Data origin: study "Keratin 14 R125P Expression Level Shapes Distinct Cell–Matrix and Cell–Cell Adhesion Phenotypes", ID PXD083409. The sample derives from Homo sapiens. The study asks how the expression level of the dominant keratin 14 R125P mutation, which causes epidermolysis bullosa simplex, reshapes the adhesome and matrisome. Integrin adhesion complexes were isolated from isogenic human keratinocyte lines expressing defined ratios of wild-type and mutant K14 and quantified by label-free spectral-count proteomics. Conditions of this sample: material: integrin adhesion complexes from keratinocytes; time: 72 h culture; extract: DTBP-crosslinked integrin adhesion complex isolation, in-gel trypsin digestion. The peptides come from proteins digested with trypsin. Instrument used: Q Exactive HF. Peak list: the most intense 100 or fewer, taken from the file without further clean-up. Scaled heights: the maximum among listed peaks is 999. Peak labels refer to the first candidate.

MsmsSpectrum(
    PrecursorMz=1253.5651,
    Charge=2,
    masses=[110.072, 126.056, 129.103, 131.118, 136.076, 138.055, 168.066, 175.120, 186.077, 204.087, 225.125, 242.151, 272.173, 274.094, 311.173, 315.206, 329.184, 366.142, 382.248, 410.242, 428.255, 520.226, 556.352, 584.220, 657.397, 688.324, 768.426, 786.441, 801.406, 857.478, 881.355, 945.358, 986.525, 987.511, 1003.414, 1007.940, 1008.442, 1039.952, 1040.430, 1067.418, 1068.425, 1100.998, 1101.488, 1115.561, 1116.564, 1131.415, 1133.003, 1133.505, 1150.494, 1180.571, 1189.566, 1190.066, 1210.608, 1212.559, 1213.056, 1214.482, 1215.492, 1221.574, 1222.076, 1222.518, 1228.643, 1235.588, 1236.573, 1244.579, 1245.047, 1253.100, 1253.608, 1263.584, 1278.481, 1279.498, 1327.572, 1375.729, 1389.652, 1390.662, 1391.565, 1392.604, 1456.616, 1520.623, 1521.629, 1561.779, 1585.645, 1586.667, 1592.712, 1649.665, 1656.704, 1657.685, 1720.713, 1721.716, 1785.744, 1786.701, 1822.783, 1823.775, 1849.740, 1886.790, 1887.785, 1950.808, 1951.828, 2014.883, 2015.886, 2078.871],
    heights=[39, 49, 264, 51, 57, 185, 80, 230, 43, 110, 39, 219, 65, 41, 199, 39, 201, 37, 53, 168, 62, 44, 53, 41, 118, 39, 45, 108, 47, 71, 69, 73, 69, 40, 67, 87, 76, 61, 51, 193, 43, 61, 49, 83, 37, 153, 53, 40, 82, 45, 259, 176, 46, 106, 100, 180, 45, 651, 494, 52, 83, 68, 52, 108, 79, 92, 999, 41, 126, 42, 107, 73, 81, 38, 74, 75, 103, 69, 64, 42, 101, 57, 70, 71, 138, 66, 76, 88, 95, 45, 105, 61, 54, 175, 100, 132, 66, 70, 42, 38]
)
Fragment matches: 175.120 [y1]; 225.125 [b2-17]; 242.151 [b2]; 311.173 [b3-18]; 315.206 [SVK internal]; 329.184 [b3]; 410.242 [b4-18]; 428.255 [b4]; 556.352 [b5]; 584.220 [y4]; 657.397 [b6]; 768.426 [b7-18]; 786.441 [b7]; 857.478 [b8]; 881.355 [y7-64]; 945.358 [y7]; 986.525 [b9]; 1007.940 [y17-64^2]; 1008.442 [y17-64^2 13C]; 1039.952 [y17^2]; 1067.418 [y9-64]; 1068.425 [y9-64 13C]; 1100.998 [y19-64^2]; 1115.561 [b10]; 1116.564 [b10 13C]; 1131.415 [y9]; 1133.003 [y19^2]; 1133.505 [y19^2 13C]; 1214.482 [y10-64]; 1215.492 [y10-64 13C]; 1221.574 [p-64^2]; 1222.076 [p-64^2 13C]; 1228.643 [b11]; 1244.579 [p-18^2]; 1245.047 [p-17^2]; 1278.481 [y10]; 1327.572 [y11-64]; 1375.729 [b12]; 1391.565 [y11]; 1456.616 [y12-64]; 1520.623 [y12]; 1521.629 [y12 13C]; 1561.779 [b14]; 1649.665 [y13]; 1656.704 [y14-64]; 1720.713 [y14]; 1721.716 [y14 13C]; 1785.744 [y15-64]; 1849.740 [y15]; 1886.790 [y16-64]; 1887.785 [y16-64 13C]; 1950.808 [y16]; 2014.883 [y17-64]; 2015.886 [y17-64 13C]; 2078.871 [y17]
Suggested sequence: IQSVKTEAEELFGETMEM[Oxidation]M[Oxidation]DR - strong; IQSVKTEAEELFGETM[Oxidation]EM[Oxidation]MDR - very weak
Formula: C103H168N26O40S3
Calculated monoisotopic mass: 2505.1073 Da
Source protein: Laminin subunit beta-3 (LAMB3, Q13751)
Taxon: Homo sapiens
Residues whose order the peaks leave open: I1-Q2, G13-E14, T15-E17, M18-D20